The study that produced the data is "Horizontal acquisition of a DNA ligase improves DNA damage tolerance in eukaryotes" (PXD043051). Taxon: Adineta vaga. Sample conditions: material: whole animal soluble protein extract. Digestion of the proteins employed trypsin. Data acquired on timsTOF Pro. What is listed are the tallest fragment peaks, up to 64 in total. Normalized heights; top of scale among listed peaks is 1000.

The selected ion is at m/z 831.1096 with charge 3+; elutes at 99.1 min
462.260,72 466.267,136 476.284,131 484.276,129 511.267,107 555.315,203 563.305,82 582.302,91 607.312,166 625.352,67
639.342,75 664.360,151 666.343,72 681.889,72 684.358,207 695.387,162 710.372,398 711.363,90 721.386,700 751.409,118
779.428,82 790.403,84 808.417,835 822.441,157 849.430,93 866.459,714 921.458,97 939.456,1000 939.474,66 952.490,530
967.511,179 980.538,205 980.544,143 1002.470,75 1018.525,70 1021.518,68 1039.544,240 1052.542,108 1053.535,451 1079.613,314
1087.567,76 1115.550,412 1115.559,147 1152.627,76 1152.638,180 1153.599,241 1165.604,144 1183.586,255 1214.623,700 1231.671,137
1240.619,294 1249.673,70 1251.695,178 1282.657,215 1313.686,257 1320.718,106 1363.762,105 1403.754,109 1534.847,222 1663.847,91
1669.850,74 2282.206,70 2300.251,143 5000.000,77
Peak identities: {"476.284": "y4", "664.360": "y6", "721.386": "y7", "808.417": "y8", "939.456": "y9", "1052.542": "y10", "1153.599": "y11", "1240.619": "y12", "484.276": "b5", "555.315": "b6", "684.358": "b7", "1039.544": "b10", "1152.627": "b11", "1251.695": "b12", "790.403": "y8-H2O", "466.267": "b5-H2O", "666.343": "b7-H2O", "779.428": "b8-H2O", "1320.718": "b13-H2O", "1534.847": "b15-H2O", "625.352": "PTLAEL internal"}
Leading candidate: ATPTLAELNQLVSTIMSGSTSTLR
How sure: 0.99
Formula: C105H183N29O38S
Monoisotopic mass: 2490.3000 Da
Precursor error: +2.8 ppm
Cleavages seen: 13 of 23
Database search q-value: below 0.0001
Precursor neutral mass: 2490.307 Da